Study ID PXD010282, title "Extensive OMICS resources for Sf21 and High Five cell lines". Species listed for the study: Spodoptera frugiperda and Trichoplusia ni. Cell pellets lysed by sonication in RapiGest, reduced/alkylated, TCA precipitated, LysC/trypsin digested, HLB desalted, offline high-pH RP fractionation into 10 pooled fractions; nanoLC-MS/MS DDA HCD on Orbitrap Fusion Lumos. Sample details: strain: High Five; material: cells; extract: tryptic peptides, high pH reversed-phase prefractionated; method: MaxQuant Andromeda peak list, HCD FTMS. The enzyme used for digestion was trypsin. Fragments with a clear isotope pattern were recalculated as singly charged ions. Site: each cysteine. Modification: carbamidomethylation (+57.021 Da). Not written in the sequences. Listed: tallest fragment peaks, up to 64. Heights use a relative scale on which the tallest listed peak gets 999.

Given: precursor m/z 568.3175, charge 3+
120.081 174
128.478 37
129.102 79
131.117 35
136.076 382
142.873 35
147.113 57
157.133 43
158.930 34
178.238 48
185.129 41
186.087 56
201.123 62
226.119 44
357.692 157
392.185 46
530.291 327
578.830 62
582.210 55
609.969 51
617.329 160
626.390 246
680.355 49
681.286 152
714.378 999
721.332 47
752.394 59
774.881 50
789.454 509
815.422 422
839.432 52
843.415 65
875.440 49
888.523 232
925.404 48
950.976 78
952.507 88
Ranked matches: {"KVAVLDYVTPSPQGTK": 0.90}
PTMs: none
Error: +0.3 ppm
Matched intensity: 74%
Precursor neutral mass: 1701.931 Da
Specificity: one end was not made by the enzyme
Ions assigned:
y1-H2O 129.102
immonium Y 136.076
y1 147.113
QG internal 186.087
VT internal 201.123
PQ internal 226.119
y7^2+ 357.692
LDY internal 392.185
y5 530.291
y6 617.329
b6 626.390
y7 714.378
b7 789.454
y8 815.422
b8 888.523